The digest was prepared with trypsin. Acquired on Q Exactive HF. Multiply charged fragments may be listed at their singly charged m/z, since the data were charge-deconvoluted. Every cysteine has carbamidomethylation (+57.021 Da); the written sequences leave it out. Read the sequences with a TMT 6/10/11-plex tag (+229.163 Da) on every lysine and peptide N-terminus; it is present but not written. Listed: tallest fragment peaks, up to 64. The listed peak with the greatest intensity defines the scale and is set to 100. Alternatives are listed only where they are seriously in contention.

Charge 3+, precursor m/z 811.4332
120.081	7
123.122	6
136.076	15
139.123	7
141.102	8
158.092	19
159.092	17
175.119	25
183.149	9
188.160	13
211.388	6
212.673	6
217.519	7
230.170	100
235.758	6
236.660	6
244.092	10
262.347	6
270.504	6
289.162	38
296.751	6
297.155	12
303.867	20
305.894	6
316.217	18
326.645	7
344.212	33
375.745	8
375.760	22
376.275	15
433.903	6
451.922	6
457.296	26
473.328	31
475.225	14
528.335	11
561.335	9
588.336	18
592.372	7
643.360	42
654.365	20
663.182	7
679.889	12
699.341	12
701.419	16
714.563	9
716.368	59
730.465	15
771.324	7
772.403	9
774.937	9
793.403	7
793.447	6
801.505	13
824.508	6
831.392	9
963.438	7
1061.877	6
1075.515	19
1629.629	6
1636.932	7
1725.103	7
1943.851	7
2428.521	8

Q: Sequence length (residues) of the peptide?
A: Number of residues: 18.

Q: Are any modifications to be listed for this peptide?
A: No modifications to list.

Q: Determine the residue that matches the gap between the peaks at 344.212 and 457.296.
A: The gap amounts to 113.084; the matching residue is leucine or isoleucine (L/I) at residue mass 113.084.

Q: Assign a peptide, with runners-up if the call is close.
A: NLADEIKDLMDQIGEGGR, 99%

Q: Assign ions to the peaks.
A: y1+ 175.119 | y3+ 289.162 | y5+ 475.225 | y7+ 716.368 | y8+ 831.392 | y10+ 1075.515 | b1+ 344.212 | b2+ 457.296 | b3+ 528.335 | b4+ 643.360 | b5+ 772.403 | y1-NH3+ 158.092 | y7-NH3+ 699.341 | a1+ 316.217 | GEG internal 244.092 | tag ion 230.170

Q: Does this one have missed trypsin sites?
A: The number of missed sites is 1: after K7.